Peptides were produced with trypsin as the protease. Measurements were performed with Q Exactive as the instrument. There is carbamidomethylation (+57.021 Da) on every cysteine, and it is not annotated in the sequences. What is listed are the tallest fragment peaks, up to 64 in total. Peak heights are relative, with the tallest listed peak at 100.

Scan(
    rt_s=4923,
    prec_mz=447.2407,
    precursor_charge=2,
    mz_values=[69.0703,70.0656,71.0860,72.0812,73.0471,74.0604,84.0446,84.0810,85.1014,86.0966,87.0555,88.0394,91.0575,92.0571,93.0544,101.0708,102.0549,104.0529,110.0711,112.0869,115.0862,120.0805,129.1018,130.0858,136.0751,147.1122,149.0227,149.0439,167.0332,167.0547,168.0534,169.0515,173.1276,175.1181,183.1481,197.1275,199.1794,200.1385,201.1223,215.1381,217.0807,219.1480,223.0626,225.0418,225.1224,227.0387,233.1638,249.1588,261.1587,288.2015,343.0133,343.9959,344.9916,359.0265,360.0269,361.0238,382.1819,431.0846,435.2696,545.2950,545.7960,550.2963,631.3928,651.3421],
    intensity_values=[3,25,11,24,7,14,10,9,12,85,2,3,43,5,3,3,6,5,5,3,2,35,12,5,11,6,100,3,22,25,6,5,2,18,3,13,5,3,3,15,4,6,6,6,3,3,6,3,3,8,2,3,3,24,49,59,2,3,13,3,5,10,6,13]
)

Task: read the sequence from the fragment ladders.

The precursor has m/z 447.2407 and charge 2+, which gives a neutral mass of 892.467 Da.

Series: y; read from: C-terminus; start: water plus a proton (19.018):
y1 175.1181: +156.1003 = R
y2 288.2015: +113.0834 = L/I
y3 435.2696: +147.0681 = F
y4 550.2963: +115.0267 = D
y5 651.3421: +101.0458 = T
Spacing between the final y ion and MH+: 242.13 = maybe E + L/I, or K + N; order not shown

Result: <242.13>TDFLR, incomplete where a mass is shown. Any L could be I.

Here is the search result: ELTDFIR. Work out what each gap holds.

Gap 242.13 -> EL (242.127)
The whole peptide comes to 892.465 Da, against 892.467 measured.

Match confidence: 99%
What each peak is:
  86.0966 imm(L/I)
  120.0805 imm(F)
  175.1181 y1
  215.1381 a2
  74.0604 imm(T)
  435.2696 y3
  651.3421 y5
  84.0446 imm(E-H2O)
  550.2963 y4
  288.2015 y2
  102.0549 a1
  225.1224 b2-H2O
  88.0394 imm(D)
  112.0869 imm(R-NH3)